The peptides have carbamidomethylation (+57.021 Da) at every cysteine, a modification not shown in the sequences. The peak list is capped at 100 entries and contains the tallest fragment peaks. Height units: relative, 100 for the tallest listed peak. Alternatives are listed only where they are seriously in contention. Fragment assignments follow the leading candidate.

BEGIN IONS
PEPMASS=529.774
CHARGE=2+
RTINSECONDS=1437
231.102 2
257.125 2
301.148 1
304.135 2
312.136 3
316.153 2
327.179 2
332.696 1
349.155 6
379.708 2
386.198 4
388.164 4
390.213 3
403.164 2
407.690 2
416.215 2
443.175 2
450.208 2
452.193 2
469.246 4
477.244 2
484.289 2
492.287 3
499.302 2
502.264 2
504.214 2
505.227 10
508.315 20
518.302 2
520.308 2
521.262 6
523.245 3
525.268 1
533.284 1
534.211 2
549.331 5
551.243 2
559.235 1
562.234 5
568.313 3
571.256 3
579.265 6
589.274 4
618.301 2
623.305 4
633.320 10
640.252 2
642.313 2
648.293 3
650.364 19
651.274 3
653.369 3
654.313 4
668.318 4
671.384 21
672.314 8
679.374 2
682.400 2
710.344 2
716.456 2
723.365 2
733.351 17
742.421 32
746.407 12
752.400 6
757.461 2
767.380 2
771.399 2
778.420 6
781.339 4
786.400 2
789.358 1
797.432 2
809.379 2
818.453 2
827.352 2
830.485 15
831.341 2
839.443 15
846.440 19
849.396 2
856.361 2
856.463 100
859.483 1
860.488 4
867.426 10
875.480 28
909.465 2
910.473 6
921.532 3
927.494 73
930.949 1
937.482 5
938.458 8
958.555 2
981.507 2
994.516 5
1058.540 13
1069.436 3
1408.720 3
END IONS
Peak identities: 508.315 -> y(4) | 671.384 -> y(5) +Y | 742.421 -> y(6) +A | 856.463 -> y(7) +N | 927.494 -> y(8) +A | 388.164 -> b(4) | 653.369 -> y(5)-H2O | 839.443 -> y(7)-NH3 | 909.465 -> y(8)-H2O | 910.473 -> y(8)-NH3 | 534.211 -> b(5)-NH3 | 781.339 -> b(7)-H2O | 521.262 -> parent-NH3++ | 1058.540 -> parent | 257.125 -> int ANA | 349.155 -> int NAY
Candidate sequences:
1) MANAYTFIK (high, 99%)
Calculated monoisotopic mass: 1057.5267 Da; Share of listed intensity explained: 47%; Bonds covered: 5 of 8; Measured neutral mass: 1057.533 Da; Stretches of unproven order: T6-K9

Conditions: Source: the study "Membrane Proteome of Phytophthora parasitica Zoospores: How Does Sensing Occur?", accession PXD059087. The sample derives from Phytophthora nicotianae. Sample details: material: zoospore flagella membrane fraction; time: zoospore stage; medium: V8 liquid medium, then 2% water agar for 7 days, zoospores released in water; extract: membrane-enriched (Mem-PER), SDS-PAGE gel band in-gel tryptic digest. The digesting enzyme was trypsin. Instrument of acquisition: timsTOF Pro.